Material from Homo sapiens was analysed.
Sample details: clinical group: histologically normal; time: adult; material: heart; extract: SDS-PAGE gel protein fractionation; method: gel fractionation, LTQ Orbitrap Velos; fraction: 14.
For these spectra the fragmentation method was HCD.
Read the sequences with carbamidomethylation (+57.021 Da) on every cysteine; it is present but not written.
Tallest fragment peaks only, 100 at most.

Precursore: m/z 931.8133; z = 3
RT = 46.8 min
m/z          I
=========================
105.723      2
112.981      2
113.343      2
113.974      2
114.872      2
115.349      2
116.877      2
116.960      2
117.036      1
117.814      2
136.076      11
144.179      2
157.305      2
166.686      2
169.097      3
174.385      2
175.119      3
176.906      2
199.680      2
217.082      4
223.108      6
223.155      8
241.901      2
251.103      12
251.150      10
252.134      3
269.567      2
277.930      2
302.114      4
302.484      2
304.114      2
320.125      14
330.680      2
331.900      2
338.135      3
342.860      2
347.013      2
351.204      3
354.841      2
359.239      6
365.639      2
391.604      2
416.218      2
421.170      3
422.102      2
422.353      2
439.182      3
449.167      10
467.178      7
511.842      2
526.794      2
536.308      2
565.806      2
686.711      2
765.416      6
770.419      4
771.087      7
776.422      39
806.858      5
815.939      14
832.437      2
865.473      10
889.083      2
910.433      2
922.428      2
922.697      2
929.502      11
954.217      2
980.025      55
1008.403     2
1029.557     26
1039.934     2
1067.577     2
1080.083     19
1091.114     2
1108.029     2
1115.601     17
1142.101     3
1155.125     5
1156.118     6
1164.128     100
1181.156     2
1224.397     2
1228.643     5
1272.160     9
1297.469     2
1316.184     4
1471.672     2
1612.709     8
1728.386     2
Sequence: YSSEPATVTQVTQGTIRPAANFDAIR
Reliability: 99%
Chemical formula: C121H193N35O41; Intensity explained: 65%; From protein: Annexin A7 (ANXA7, P20073); Location: 164-189; Taxon: Homo sapiens; Stretches of unproven order: Y1-S2, Q13-I16, R17-D23, A24-I25
Ions assigned:
- 136.076: Imm-Y
- 169.097: int PA
- 175.119: y1
- 217.082: int SE
- 223.108: a2
- 251.103: b2
- 304.114: int SSE
- 320.125: b3-H2O
- 338.135: b3
- 359.239: y3
- 439.182: a4
- 449.167: b4-H2O
- 467.178: b4
- 565.806: y10++
- 765.416: y14++
- 815.939: y15++
- 865.473: y16++
- 929.502: y17++
- 980.025: y18++
- 1029.557: y19++
- 1080.083: y20++
- 1115.601: y21++
- 1155.125: y22-H2O++
- 1164.128: y22++
- 1228.643: y23++
- 1272.160: y24++